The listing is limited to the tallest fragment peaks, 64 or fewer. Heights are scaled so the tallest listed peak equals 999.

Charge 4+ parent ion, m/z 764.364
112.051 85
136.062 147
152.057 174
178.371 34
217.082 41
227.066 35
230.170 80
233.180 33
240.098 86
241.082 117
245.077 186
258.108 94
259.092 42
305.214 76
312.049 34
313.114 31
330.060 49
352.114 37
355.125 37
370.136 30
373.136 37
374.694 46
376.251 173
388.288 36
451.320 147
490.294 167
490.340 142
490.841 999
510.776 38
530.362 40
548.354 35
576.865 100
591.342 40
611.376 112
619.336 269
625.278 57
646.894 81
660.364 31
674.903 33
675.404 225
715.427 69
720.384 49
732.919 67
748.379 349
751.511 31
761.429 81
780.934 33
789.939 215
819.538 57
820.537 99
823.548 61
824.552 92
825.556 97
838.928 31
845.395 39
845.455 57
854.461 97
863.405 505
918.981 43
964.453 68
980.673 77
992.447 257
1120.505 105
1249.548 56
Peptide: (tmtpro)-ANEEDEQEEGGDGAS(ph)GDPK(tmtpro)K(tmtpro)
Assignment confidence: 99%
Mods: a TMTpro tag on the N-terminus, phosphorylation on S15, a TMTpro tag on K19 and a TMTpro tag on K20; Elemental formula: C104[13C]21H200N27[15N]6O52P; Share of listed intensity explained: 76%; Cleavages seen: 14 of 19; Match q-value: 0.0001; Protein match: 28 kDa heat- and acid-stable phosphoprotein (Pdap1, Q3UHX2); Location: 34-53; Precursor neutral mass: 3053.427 Da
Fragment annotation:
mz,ion
217.082,internal-ED-CO
227.066,internal-ED-H2O
240.098,internal-EQ-H2O
241.082,internal-EE-H2O
245.077,internal-ED
258.108,internal-EQ
259.092,internal-EE
305.214,cleaved tag
355.125,internal-NEE-H2O
373.136,internal-NEE
376.251,b1
451.320,y1
490.294,b2
490.841,y3^2+
530.362,internal-PK(tmtpro)
548.354,y4^2+
576.865,y5^2+
591.342,a3
611.376,y6-H3PO4^2+
619.336,b3
646.894,y7-H3PO4^2+
660.364,y6^2+
675.404,y8-H3PO4^2+
720.384,a4
732.919,y9-H3PO4^2+
748.379,b4
761.429,y10-H3PO4^2+
789.939,y11-H3PO4^2+
838.928,y11^2+
845.395,b5-H2O
854.461,y12-H3PO4^2+
863.405,b5
918.981,y13-H3PO4^2+
964.453,a6
980.673,y3
992.447,b6
1120.505,b7
1249.548,b8

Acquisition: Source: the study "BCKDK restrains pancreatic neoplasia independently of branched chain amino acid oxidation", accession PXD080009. The sample material stems from Mus musculus. Protease for the digest: trypsin. Instrument used: Orbitrap Fusion Lumos. Fragmentation used: HCD.